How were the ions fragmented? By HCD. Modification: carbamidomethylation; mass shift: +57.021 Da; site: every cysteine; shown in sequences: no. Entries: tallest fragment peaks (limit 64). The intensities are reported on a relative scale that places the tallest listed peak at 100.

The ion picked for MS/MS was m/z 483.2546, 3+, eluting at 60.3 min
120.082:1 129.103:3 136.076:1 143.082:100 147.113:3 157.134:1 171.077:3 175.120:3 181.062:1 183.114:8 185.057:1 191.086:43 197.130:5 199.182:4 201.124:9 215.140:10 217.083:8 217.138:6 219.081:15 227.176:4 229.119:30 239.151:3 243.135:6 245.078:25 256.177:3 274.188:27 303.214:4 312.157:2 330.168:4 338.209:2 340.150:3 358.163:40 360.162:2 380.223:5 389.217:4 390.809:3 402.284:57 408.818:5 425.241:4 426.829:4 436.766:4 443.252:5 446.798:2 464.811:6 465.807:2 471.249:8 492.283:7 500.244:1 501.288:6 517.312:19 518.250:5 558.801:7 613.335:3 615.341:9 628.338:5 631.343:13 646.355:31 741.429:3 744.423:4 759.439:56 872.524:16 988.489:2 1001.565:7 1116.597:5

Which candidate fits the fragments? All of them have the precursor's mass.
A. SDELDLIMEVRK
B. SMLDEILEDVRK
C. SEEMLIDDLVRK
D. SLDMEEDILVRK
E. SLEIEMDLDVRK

Choice B (SMLDEILEDVRK).

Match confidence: very strong
Annotation: 402.284: y(3), 759.439: y(6), 191.086: a(2), 358.163: internal LDE, 646.355: y(5), 229.119: internal LD, 245.078: internal DE, 517.312: y(4), 872.524: y(7), 219.081: b(2), 215.140: internal EI-CO, 201.124: internal LD-CO, 615.341: y(10)++, 217.083: internal DE-CO, 471.249: internal LDEI, 1001.565: y(8), 558.801: y(9)++, 492.283: y(8)-H2O++, 243.135: internal EI, 501.288: y(8)++, 380.223: y(6)++, 1116.597: y(9), 628.338: y(5)-H2O, 303.214: y(2), 436.766: y(7)++, 199.182: internal IL-CO, 227.176: internal IL, 741.429: y(6)-H2O, 340.150: internal LDE-H2O, 256.177: internal VR, 129.103: y(1)-H2O, 147.113: y(1), 360.162: internal MLD